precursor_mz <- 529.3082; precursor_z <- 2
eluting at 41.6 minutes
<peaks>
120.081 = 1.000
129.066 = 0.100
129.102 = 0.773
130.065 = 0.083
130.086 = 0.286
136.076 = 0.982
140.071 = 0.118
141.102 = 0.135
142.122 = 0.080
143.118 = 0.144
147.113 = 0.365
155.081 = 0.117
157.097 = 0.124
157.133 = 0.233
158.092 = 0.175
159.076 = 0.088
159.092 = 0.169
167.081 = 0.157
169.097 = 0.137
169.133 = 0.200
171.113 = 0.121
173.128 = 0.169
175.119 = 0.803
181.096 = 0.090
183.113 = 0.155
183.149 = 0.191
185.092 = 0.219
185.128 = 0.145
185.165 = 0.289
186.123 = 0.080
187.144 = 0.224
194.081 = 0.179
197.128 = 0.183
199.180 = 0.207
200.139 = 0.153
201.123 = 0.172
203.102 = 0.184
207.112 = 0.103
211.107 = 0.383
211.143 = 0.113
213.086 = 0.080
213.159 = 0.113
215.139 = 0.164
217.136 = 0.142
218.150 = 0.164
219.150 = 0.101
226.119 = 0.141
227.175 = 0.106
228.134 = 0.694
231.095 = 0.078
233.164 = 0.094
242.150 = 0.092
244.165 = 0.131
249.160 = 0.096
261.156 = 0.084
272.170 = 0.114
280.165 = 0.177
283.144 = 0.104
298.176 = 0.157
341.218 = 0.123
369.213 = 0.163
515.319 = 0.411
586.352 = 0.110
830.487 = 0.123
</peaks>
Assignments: y1 +K (147.11), y2 +A (218.15), y5 +PSL (515.32), y6 +A (586.35), y8 +ML (830.49), b2 +VQ (228.13), y1-H2O (129.10), y1-NH3 (130.09), y2-NH3 (201.12), y5-H2O²⁺ (249.16), y7-H2O²⁺ (341.22), b2-NH3 (211.11), a2 (200.14), int PSL-H2O (280.17), int PSL (298.18), int LAPS (369.21)
Peptide call: VQMLAPSLAK
P(correct): 98%
Error: +1.6 ppm
Backbone bonds with an ion: 5 of 9
Residues whose order the peaks leave open: V1-Q2, M3-L4, P6-L8

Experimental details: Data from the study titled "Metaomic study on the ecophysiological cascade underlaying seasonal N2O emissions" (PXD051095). The proteins underwent trypsin digestion. Instrument used: Q Exactive Plus. Fragmentation used: HCD.